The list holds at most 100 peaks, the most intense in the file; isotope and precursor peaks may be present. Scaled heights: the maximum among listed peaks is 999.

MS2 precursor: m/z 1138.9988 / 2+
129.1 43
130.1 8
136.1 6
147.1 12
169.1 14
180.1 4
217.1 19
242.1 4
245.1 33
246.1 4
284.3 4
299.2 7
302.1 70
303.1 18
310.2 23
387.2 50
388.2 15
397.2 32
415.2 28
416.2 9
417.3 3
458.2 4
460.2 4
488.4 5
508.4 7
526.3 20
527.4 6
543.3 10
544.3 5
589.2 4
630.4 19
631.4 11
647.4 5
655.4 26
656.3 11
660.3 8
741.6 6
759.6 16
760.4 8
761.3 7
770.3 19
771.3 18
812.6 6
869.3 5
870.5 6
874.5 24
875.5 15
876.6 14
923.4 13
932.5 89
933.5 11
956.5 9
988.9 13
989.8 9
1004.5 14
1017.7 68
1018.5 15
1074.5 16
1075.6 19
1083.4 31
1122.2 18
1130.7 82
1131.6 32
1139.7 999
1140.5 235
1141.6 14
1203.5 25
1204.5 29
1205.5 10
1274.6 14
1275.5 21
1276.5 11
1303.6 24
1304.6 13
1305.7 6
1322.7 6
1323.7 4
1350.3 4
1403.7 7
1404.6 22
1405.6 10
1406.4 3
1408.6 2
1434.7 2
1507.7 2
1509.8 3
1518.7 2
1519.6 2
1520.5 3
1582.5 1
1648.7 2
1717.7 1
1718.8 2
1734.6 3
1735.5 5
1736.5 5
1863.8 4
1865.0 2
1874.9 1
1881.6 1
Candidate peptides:
- LMGIKSEDEAGCSSVDEESYK (confident, 99%)
Modified residues: none; Monoisotopic mass: 2275.9824 Da; Intensity explained: 23%; Bond coverage: 16 of 20; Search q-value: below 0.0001; Protein: Arginine/serine-rich coiled-coil protein 2 (Rsrc2, A2RTL5); Protein positions: 313-333; Order taken from the database: L1-M2, G11-S13
Peak identities: 129.1 y1-H2O+, 136.1 Imm-Y, 147.1 y1+, 217.1 a2+, 245.1 b2+, 284.3 b3-H2O+, 302.1 b3+, 310.2 y2+, 387.2 a4+, 397.2 y3+, 415.2 b4+, 416.2 b4+ 13C, 543.3 b5+, 630.4 b6+, 655.4 y5+, 656.3 y5+ 13C, 741.6 b7-H2O+, 759.6 b7+, 760.4 b7+ 13C, 770.3 y6+, 869.3 y7+, 874.5 b8+, 875.5 b8+ 13C, 956.5 y8+, 1074.5 b10+, 1203.5 y11+, 1274.6 y12+, 1303.6 b13-H2O+, 1403.7 y13+, 1408.6 b14+, 1507.7 b15+, 1518.7 y14+, 1717.7 y16-NH3+, 1863.8 b18-NH3+, 1865.0 b18-NH3+ 13C

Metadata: Species: Mus musculus. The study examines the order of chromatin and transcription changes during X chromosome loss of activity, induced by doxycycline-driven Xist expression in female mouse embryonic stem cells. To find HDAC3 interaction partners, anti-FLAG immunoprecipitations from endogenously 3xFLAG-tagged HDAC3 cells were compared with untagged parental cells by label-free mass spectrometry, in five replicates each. Recorded for this sample: strain: TX1072 female embryonic stem cell line or derived clone; material: embryonic stem cell nuclear extract; extract: anti-FLAG immunoprecipitation, on-bead digest. The sample was digested using trypsin. The measurements used Orbitrap Fusion as the mass spectrometer and HCD for fragmentation. Fragment masses are of low resolution, good to about 0.5 m/z.